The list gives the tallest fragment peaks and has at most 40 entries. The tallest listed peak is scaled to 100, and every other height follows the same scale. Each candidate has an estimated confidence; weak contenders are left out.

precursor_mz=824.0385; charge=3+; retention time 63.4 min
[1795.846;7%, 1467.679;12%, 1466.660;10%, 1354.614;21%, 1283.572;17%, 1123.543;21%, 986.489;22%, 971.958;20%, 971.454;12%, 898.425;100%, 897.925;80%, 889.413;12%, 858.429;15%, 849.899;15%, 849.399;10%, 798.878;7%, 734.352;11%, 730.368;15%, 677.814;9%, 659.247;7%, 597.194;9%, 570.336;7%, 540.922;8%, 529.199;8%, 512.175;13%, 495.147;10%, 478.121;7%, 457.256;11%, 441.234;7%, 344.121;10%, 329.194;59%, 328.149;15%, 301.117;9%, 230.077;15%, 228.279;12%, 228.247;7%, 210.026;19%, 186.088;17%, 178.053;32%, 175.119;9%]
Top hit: ANDNNFPTEIAC(+57.02)HQQC(+57.02)LQPGR
Est. probability: 99%
Modifications: carbamidomethylation on C12 and carbamidomethylation on C16 | Calculated mass: 2469.0914 Da | Precursor error: +0.9 ppm | Intensity explained: 83% | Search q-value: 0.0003 | Observed mass: 2469.094 Da | Residues the ladder does not order: A1-N2, P19-G20
Peak labels:
175.119  y_1
186.088  b_2
230.077  int ND
301.117  b_3
328.149  int PTE
329.194  y_3
344.121  int NDN
441.234  int PTEI
457.256  y_4
512.175  b_5-NH3
529.199  b_5
570.336  y_5
659.247  b_6-NH3
677.814  y_11²⁺
730.368  y_6
734.352  y_12²⁺
798.878  y_13²⁺
849.399  y_14²⁺
849.899  y_14²⁺+i
858.429  y_7
889.413  y_15-NH3²⁺
897.925  y_15²⁺
898.425  y_15²⁺+i
971.454  y_16²⁺
971.958  y_16²⁺+i
986.489  y_8
1123.543  y_9
1283.572  y_10
1354.614  y_11
1467.679  y_12

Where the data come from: Sample source (organism): Temnothorax nylanderi. Digestion enzyme: trypsin. Recorded with HCD fragmentation (instrument: Q Exactive HF).